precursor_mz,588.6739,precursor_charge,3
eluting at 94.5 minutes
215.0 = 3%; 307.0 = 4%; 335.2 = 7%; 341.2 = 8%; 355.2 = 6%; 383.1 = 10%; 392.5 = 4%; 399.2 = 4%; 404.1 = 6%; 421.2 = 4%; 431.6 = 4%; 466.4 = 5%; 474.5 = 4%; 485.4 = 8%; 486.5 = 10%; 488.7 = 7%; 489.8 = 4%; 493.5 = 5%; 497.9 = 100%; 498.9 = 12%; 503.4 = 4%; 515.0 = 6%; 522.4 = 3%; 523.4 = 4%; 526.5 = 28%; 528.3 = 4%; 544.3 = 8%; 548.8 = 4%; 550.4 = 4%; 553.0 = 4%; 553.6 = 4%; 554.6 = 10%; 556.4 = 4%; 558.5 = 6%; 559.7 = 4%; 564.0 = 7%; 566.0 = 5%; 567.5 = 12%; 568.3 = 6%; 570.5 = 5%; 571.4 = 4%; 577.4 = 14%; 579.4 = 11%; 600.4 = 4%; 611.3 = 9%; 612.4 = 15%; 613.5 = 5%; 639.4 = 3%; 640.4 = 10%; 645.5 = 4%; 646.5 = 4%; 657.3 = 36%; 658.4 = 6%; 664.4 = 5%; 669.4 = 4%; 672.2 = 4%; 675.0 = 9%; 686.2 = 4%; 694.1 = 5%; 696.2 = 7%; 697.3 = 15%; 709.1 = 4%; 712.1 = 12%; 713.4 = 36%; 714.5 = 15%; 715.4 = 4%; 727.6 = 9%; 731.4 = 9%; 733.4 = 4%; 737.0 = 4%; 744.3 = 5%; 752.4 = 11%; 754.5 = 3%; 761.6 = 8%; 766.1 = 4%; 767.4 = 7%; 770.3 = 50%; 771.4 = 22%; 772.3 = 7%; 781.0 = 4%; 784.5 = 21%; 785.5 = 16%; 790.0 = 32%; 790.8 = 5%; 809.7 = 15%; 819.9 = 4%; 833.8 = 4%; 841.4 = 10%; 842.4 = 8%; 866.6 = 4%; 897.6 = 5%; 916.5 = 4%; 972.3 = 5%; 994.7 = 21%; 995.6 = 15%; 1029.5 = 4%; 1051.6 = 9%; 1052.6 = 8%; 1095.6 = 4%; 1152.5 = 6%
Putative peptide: (cam)-KGDDALLPIGDLRPVK
Confidence: 55%
Also possible: K(cam)GDDALLPIGDLRPVK (25%)
Taxon: Canis lupus
Neutral mass: 1763.000 Da
Annotated peaks (top candidate): 497.9 = y9++, 770.3 = b7, 657.3 = b6, 790.0 = y15++, 771.4 = b7 13C, 994.7 = y9, 784.5 = y7, 995.6 = y9 13C, 612.4 = y5, 809.7 = b15++, 752.4 = b7-H2O or y14-H2O++, 640.4 = b6-NH3, 554.6 = y10++, 611.3 = y11++, 727.6 = y6, 544.3 = b5, 658.4 = b6 13C, 1152.5 = b11, 613.5 = y5 13C, 897.6 = y8

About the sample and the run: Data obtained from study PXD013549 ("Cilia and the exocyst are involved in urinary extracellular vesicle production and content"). Sample from Canis lupus familiaris. Experimental condition: strain: MDCK; material: extracellular vesicles from conditioned medium; medium: MEM with 5% exosome-depleted FBS; extract: ultracentrifugation pellet, tryptic digest. The protein sample was treated with trypsin for digestion. Tandem mass spectra were obtained on LTQ Orbitrap Elite. Fragment masses are of low resolution, good to about 0.5 m/z.